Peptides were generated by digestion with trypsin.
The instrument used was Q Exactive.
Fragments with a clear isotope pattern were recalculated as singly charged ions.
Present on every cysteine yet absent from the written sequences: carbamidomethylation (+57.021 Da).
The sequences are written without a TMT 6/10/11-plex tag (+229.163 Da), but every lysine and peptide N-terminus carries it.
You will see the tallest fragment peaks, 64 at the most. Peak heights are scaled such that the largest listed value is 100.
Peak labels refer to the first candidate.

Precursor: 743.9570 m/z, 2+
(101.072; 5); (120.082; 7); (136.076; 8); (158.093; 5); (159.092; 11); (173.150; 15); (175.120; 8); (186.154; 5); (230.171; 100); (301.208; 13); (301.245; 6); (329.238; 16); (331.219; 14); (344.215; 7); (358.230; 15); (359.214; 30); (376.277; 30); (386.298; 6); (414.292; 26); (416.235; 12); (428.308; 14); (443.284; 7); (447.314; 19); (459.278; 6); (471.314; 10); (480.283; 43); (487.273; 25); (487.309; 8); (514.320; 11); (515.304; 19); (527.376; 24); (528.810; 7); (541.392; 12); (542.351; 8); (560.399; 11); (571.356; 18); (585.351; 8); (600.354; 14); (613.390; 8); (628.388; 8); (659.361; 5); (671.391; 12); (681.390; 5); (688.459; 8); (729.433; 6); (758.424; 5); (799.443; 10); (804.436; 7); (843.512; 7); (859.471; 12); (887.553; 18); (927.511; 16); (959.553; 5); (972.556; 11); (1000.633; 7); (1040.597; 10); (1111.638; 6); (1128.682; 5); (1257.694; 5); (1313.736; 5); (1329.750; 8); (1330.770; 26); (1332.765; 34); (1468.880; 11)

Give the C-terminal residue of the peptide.
Lysine, written K.

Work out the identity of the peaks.
y1 +K 376.28 | y2 +A 447.31 | y3 +L 560.40 | y4 +Q 688.46 | y6 +AQ 887.55 | y7 +I 1000.63 | y8 +Q 1128.68 | b1 +E 359.21 | b2 +Q 487.27 | b3 +I 600.35 | b4 +A 671.39 | b5 +Q 799.44 | b6 +Q 927.51 | b7 +L 1040.60 | b8 +A 1111.64 | a1 331.22 | a2 459.28 | imm Q 101.07 | intact tag 230.17

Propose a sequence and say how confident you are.
EQIAQQLAK, 99%

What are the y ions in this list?
y1, y2, y3, y4, y6, y7 and y8.